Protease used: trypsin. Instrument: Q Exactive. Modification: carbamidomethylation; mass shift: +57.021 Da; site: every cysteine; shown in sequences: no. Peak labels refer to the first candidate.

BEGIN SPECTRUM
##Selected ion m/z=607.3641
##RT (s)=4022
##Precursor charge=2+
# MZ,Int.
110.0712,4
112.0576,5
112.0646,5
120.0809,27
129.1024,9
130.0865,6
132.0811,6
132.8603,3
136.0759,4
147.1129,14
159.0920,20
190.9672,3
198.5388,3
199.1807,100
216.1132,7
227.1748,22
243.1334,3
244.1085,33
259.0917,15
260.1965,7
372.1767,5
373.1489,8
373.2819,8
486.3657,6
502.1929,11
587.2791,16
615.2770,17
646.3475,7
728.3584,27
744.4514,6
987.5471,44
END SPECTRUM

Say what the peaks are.
147.1129  y_1 +K
260.1965  y_2 +L
373.2819  y_3 +I
486.3657  y_4 +L
744.4514  y_6 +EE
987.5471  y_8 +GW
227.1748  b_2 +LI
728.3584  b_6
129.1024  y_1-H2O
130.0865  y_1-NH3
199.1807  a_2
216.1132  int(GW-CO)
243.1334  int(EL)
244.1085  int(GW)
259.0917  int(EE)
372.1767  int(EEL)
373.1489  int(GWE)
502.1929  int(GWEE)
159.0920  imm(W)

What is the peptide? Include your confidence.
LIGWEELILK (confidence 0.99)